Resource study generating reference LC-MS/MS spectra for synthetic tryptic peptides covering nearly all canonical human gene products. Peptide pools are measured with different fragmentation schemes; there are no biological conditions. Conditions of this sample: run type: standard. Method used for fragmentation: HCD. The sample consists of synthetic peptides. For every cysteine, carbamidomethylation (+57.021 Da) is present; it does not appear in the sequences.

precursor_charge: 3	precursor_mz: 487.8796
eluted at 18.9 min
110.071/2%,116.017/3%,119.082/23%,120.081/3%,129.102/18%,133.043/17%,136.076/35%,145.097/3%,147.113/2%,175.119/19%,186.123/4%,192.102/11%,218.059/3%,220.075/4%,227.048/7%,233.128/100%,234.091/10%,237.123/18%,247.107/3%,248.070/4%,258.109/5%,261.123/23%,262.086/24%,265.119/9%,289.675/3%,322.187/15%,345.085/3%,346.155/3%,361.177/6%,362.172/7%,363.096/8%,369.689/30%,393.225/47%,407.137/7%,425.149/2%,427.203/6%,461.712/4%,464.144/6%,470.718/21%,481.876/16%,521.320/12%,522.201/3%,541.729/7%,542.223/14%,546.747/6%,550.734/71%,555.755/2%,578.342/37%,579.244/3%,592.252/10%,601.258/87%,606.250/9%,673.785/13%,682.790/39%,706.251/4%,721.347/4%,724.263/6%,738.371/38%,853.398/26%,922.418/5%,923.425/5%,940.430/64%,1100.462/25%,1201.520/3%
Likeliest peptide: PYTCSDCGKAFR, probability 0.99
Precursor error: -0.5 ppm
Fragment assignments: 233.128: a2; 601.258: y10(2+); 550.734: y9(2+); 940.430: y8; 393.225: y3; 682.790: y11(2+); 738.371: y6; 578.342: y5; 136.076: imm(Y); 369.689: y6(2+); 853.398: y7; 1100.462: y9; 262.086: internal TC; 261.123: b2; 470.718: y8(2+); 175.119: y1; 237.123: internal YT-CO; 133.043: imm(C(cam)); 481.876: p-H2O(3+); 322.187: y2; 542.223: y9-NH3(2+); 673.785: y11-H2O(2+); 521.320: y4; 592.252: y10-H2O(2+); 234.091: internal TC-CO; 265.119: internal YT; 363.096: internal CSD; 541.729: y9-H2O(2+); 407.137: internal YTC-H2O; 362.172: b3; 464.144: internal TCSD; 361.177: y6-NH3(2+); 427.203: y7(2+); 724.263: b6; 923.425: y8-H2O isotope; 922.418: y8-H2O; 706.251: b6-H2O; 461.712: y8-H2O(2+); 248.070: internal CS; 721.347: y6-NH3; 186.123: internal GK; 220.075: internal CS-CO; 218.059: internal CG; 247.107: internal YT-H2O; 289.675: y5(2+); 522.201: b4; 120.081: imm(F); 345.085: internal CSD-H2O; 346.155: internal CGK; 425.149: internal YTC